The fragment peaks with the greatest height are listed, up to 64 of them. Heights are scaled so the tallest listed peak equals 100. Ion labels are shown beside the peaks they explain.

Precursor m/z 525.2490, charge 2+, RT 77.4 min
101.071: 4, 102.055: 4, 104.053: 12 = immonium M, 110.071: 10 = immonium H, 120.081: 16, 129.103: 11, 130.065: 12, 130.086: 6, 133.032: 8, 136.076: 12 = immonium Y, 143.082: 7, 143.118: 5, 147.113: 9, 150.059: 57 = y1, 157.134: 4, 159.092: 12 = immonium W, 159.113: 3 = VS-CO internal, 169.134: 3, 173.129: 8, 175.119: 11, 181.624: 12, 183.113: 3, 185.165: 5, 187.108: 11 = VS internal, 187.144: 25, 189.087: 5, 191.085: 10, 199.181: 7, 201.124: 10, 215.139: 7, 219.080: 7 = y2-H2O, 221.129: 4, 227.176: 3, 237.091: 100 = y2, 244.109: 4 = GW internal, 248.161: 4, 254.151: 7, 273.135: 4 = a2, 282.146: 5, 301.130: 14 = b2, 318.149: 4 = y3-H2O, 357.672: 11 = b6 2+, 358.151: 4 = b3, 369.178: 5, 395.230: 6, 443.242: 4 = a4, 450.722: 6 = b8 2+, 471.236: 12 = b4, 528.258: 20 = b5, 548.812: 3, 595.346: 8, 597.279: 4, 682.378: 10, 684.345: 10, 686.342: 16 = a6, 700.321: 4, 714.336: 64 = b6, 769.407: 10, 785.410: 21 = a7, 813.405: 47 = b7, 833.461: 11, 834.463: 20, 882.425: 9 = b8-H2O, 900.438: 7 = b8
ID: HYGIGWVSM
Estimated confidence: firm, 99%
PTMs: none | Elemental formula: C49H68N12O12S | Mass error: +3.2 ppm | Explained intensity: 60% | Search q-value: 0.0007 | Order not fixed by the main ion series: H1-Y2

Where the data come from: Sampled organism(s): Cricetulus griseus. The protease here was trypsin. Setup: Orbitrap Eclipse, HCD.